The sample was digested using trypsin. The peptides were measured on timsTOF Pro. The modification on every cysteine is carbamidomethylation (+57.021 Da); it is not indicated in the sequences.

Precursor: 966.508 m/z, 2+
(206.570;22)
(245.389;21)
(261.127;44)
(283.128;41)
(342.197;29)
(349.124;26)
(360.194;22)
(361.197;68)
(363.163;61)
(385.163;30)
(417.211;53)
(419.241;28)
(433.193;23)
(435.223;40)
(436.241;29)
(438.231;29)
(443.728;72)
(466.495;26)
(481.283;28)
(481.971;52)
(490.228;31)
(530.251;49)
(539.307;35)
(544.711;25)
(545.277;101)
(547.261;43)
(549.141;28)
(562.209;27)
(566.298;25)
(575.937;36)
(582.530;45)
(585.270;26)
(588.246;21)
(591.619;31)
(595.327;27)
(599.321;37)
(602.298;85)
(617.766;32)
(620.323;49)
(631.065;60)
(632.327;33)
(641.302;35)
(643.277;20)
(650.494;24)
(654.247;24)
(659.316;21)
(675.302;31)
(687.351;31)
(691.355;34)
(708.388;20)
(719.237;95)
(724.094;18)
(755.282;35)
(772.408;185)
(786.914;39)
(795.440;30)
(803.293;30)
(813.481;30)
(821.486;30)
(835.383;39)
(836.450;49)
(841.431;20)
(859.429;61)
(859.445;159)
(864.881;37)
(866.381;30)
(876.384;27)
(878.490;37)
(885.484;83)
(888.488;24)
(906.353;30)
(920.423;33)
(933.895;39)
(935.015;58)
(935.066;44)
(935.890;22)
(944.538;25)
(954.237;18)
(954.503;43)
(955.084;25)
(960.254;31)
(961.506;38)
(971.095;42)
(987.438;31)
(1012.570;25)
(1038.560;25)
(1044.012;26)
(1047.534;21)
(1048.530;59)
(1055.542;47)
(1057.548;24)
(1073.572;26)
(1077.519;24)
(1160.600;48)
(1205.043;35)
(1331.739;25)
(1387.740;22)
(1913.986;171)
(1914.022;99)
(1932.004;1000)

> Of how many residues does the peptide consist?
19 amino acid residues.

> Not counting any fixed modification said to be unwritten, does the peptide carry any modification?
Yes. The peptide carries the following: oxidation on M2.

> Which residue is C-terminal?
Arginine, symbol R.

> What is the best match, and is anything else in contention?
IM(+15.99)VGQGGILSTPAASNMIR (prob. 0.99)

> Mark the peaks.
261.127 → b_2
360.194 → b_3
417.211 → b_4
419.241 → y_3
545.277 → b_5
585.270 → b_6-NH3
602.298 → b_6
620.323 → y_5
641.302 → b_7-H2O
659.316 → b_7
691.355 → y_6
772.408 → b_8
786.914 → y_16++
821.486 → b_9-CH4SO
836.450 → y_17++
841.431 → y_8-H2O
859.445 → y_8
885.484 → b_9
954.503 → b_10-H2O
1047.534 → y_10
1055.542 → b_11-H2O
1073.572 → b_11
1160.600 → y_11
1387.740 → y_14
1932.004 → p